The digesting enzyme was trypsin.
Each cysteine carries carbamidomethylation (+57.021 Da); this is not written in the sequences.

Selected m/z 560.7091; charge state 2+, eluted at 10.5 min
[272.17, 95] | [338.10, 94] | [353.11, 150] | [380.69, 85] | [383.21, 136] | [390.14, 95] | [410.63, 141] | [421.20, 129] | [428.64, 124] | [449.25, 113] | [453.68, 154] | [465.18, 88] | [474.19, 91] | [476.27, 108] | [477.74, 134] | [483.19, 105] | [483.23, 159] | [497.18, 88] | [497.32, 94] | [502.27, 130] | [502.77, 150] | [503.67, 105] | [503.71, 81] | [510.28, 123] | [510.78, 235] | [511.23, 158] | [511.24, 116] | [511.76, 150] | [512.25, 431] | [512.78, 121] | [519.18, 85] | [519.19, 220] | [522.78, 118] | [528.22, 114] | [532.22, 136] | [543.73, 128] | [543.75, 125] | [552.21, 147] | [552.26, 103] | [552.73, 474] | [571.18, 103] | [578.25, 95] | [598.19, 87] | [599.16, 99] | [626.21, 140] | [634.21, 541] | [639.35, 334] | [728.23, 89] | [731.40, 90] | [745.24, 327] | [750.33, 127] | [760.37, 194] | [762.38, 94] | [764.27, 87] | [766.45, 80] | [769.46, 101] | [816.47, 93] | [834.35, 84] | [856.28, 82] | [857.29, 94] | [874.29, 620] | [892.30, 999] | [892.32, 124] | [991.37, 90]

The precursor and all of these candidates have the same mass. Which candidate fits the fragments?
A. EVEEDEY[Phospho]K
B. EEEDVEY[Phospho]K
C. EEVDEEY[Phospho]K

A: EVEEDEY[Phospho]K. Matched b and y fragment ions: 5 for A, 3 for B and 3 for C.

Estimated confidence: 99%
Ion assignments:
* 892.30 = y(6)
* 874.29 = y(6)-H2O
* 634.21 = y(4)
* 745.24 = y(5)-H2O
* 390.14 = y(2)
* 991.37 = y(7)
* 519.18 = y(3)